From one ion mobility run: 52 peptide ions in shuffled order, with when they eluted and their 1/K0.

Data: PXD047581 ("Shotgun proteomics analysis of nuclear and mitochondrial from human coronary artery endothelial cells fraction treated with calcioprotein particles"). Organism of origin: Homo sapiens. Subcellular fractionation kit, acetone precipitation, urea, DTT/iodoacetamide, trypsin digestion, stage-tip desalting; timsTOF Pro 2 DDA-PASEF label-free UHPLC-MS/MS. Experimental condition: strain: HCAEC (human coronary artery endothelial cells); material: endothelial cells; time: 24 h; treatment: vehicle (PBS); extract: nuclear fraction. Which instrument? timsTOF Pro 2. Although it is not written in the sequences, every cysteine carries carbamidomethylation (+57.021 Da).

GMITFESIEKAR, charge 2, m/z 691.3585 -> 1/K0 1.022, RT 27.1 min
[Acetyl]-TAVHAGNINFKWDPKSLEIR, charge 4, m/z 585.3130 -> 1/K0 0.878, RT 39.3 min
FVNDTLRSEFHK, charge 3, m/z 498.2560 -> 1/K0 0.792, RT 16.7 min
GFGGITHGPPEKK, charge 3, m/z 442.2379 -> 1/K0 0.738, RT 9.1 min
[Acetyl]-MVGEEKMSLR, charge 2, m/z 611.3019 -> 1/K0 0.931, RT 24.4 min
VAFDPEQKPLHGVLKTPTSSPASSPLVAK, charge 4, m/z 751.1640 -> 1/K0 1.032, RT 29.6 min
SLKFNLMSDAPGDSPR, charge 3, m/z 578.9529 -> 1/K0 0.883, RT 28.6 min
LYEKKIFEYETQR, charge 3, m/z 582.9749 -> 1/K0 0.872, RT 17.7 min
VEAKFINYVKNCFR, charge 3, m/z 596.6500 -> 1/K0 0.866, RT 29.8 min
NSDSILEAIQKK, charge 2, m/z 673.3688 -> 1/K0 1.003, RT 22.7 min
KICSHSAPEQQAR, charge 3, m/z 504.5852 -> 1/K0 0.800, RT 6.7 min
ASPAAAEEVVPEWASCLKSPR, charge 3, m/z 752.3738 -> 1/K0 1.019, RT 36.0 min
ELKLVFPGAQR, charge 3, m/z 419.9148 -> 1/K0 0.738, RT 28.7 min
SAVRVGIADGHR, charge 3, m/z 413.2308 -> 1/K0 0.750, RT 8.6 min
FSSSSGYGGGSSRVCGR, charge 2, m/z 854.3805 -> 1/K0 1.147, RT 8.9 min
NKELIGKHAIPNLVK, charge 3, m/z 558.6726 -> 1/K0 0.853, RT 17.3 min
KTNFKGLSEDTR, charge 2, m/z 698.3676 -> 1/K0 0.977, RT 8.5 min
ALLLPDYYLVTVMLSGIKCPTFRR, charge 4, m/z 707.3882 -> 1/K0 0.961, RT 52.7 min
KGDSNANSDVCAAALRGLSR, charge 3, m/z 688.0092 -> 1/K0 0.977, RT 18.1 min
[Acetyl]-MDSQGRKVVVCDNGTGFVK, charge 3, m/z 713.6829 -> 1/K0 0.928, RT 23.1 min
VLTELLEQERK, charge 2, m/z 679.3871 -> 1/K0 1.010, RT 22.8 min
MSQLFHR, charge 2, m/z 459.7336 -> 1/K0 0.817, RT 11.4 min
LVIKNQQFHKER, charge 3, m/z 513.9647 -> 1/K0 0.852, RT 8.0 min
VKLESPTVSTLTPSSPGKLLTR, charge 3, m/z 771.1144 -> 1/K0 1.011, RT 31.7 min
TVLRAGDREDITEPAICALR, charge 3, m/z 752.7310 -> 1/K0 0.928, RT 27.3 min
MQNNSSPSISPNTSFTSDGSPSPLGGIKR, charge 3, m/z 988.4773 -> 1/K0 1.035, RT 30.6 min
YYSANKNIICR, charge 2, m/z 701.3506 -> 1/K0 0.979, RT 12.1 min
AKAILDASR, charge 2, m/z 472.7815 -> 1/K0 0.851, RT 8.6 min
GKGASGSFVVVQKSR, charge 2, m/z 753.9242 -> 1/K0 1.060, RT 9.0 min
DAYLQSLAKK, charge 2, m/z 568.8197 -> 1/K0 0.912, RT 16.0 min
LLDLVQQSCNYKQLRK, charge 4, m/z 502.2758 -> 1/K0 0.786, RT 22.7 min
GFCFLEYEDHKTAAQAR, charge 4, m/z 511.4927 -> 1/K0 0.811, RT 23.6 min
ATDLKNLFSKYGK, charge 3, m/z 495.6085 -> 1/K0 0.782, RT 23.6 min
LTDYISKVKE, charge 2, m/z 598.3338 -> 1/K0 0.936, RT 16.0 min
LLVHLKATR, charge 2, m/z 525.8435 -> 1/K0 0.890, RT 11.4 min
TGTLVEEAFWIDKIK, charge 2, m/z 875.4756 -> 1/K0 1.163, RT 43.4 min
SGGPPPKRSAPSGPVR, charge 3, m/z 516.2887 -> 1/K0 0.865, RT 7.3 min
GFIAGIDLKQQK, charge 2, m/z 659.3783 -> 1/K0 1.008, RT 24.3 min
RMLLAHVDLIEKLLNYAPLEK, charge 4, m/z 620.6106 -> 1/K0 0.951, RT 49.3 min
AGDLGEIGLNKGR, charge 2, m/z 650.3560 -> 1/K0 0.961, RT 16.1 min
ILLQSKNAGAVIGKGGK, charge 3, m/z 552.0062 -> 1/K0 0.884, RT 14.3 min
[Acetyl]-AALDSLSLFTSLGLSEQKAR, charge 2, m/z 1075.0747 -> 1/K0 1.333, RT 52.5 min
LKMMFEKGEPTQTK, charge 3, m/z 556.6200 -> 1/K0 0.882, RT 14.0 min
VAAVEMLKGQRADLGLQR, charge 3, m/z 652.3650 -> 1/K0 0.884, RT 25.7 min
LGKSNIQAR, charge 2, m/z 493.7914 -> 1/K0 0.877, RT 7.3 min
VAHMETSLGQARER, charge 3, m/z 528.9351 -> 1/K0 0.853, RT 9.1 min
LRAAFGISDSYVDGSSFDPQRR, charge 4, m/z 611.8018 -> 1/K0 0.886, RT 31.7 min
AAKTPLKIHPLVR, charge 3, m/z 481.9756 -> 1/K0 0.840, RT 12.7 min
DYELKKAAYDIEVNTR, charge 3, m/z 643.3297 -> 1/K0 0.851, RT 24.7 min
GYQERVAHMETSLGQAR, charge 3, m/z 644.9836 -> 1/K0 0.871, RT 17.3 min
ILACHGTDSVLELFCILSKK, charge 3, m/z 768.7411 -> 1/K0 1.003, RT 48.4 min
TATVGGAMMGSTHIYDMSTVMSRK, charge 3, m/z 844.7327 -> 1/K0 1.102, RT 32.7 min